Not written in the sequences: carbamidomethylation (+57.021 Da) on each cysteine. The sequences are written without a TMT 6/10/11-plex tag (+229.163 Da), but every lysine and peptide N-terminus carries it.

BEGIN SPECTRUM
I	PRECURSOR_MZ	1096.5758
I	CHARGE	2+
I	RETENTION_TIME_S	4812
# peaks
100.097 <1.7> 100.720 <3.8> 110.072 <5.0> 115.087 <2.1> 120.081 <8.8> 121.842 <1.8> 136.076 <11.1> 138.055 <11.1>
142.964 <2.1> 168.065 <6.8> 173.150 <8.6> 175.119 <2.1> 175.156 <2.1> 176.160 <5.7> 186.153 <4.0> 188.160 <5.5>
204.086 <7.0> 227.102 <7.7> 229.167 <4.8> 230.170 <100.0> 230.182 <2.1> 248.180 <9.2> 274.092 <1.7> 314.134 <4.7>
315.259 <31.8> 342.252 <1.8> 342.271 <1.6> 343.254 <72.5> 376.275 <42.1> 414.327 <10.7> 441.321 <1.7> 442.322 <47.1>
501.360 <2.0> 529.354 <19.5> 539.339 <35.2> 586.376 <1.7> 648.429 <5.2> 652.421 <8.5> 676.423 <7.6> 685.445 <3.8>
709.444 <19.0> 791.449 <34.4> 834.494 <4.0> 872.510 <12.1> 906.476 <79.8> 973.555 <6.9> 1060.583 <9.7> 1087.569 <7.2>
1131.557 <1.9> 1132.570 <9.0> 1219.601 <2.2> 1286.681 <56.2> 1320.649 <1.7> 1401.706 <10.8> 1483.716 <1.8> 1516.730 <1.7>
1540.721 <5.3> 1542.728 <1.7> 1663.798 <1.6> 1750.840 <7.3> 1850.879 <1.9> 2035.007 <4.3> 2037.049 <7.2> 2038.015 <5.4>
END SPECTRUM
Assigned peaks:
y1: 376.275
y2: 539.339
y3: 652.421
y4: 709.444
y5: 872.510
y6: 973.555
y7: 1060.583
y9: 1286.681
y10: 1401.706
y11: 1516.730
y12: 1663.798
y13: 1750.840
b1: 343.254
b2: 442.322
b3: 529.354
b4: 676.423
b5: 791.449
b6: 906.476
b8: 1132.570
b9: 1219.601
b10: 1320.649
b11: 1483.716
b12: 1540.721
a1: 315.259
a2: 414.327
a3: 501.360
a4: 648.429
precursor-H2O^2: 1087.569
int(PE): 227.102
int(PES): 314.134
imm F: 120.081
imm Y: 136.076
whole tag: 230.170
Leading candidate: LVSFDDPESTYGLYK
Certainty: 0.99
Close rivals: none close
Modifications: only the fixed ones | Formula: C96[13C]8H156N18[15N]2O31 | Precursor error: -3.8 ppm | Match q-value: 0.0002 | Organism: Oreochromis niloticus | Neutral mass: 2191.137 Da

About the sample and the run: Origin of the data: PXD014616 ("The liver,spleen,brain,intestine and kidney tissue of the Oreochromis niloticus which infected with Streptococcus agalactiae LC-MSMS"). Species sampled: Oreochromis niloticus niloticus. The proteins were cleaved with trypsin. Acquired on Q Exactive with HCD.